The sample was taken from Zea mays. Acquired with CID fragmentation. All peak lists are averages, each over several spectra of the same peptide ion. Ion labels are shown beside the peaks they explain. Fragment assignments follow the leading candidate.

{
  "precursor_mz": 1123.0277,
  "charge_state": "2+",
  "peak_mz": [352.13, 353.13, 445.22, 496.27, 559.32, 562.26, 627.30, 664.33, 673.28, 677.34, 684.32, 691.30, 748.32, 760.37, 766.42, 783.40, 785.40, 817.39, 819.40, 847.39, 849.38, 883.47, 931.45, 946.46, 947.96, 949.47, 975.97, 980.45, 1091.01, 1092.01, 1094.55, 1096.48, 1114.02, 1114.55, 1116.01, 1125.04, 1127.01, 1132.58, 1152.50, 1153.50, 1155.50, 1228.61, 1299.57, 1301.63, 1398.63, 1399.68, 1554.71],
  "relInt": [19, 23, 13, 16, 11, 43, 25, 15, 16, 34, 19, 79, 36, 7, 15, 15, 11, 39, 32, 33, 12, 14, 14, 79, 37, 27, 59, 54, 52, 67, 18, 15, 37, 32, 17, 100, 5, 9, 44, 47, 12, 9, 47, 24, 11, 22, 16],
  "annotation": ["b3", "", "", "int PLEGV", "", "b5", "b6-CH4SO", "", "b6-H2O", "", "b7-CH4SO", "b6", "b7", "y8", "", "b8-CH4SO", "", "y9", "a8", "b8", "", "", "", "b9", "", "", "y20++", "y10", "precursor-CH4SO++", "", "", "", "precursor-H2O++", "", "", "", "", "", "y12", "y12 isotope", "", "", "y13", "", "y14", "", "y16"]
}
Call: M[+15.9949]FGPLEGVVFGDYGSDLGSGPK (prob. 0.99)
Bond coverage: 11 of 21
Order not shown by the fragments: M1-F2, P4-L5, G11-D12, S15-K22